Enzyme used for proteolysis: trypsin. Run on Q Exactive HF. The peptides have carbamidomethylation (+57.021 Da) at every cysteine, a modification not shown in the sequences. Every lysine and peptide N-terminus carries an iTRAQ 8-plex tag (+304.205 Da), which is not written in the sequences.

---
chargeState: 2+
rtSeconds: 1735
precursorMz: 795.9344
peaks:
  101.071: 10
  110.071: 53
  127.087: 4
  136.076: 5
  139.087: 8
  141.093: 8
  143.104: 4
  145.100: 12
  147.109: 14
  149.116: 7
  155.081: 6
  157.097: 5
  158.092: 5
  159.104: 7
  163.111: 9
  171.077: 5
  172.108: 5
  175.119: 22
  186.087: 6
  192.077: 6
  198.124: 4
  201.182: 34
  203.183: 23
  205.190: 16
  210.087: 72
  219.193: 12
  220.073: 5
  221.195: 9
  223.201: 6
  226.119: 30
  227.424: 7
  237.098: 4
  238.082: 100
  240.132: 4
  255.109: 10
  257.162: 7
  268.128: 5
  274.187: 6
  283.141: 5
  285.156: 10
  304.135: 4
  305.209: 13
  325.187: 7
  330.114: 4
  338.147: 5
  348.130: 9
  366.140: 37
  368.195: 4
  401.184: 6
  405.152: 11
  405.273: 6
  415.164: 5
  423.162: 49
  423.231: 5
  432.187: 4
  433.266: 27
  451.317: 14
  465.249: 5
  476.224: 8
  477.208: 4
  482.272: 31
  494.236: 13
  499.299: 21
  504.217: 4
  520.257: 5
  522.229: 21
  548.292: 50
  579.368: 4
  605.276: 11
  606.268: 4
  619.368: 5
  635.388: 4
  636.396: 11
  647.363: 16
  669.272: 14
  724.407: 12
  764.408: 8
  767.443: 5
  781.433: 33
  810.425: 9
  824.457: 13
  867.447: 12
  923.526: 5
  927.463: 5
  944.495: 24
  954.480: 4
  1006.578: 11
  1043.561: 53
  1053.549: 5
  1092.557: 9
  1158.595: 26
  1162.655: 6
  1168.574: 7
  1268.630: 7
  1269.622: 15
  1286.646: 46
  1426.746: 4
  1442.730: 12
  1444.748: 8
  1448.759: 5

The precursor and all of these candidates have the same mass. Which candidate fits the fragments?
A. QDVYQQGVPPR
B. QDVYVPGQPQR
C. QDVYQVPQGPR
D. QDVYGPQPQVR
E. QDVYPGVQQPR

D.

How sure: good, 90%
Fragment assignments: 175.119 [y1], 274.187 [y2], 499.299 [y4], 724.407 [y6], 781.433 [y7], 944.495 [y8], 1043.561 [y9], 1158.595 [y10], 433.266 [b1], 548.292 [b2], 647.363 [b3], 810.425 [b4], 867.447 [b5], 1092.557 [b7], 158.092 [y1-NH3], 257.162 [y2-NH3], 482.272 [y4-NH3], 764.408 [y7-NH3], 927.463 [y8-NH3], 405.273 [a1], 619.368 [a3], 283.141 [internal-GPQ], 325.187 [internal-PQV], 101.071 [imm Q], 136.076 [imm Y], 305.209 [cleaved tag]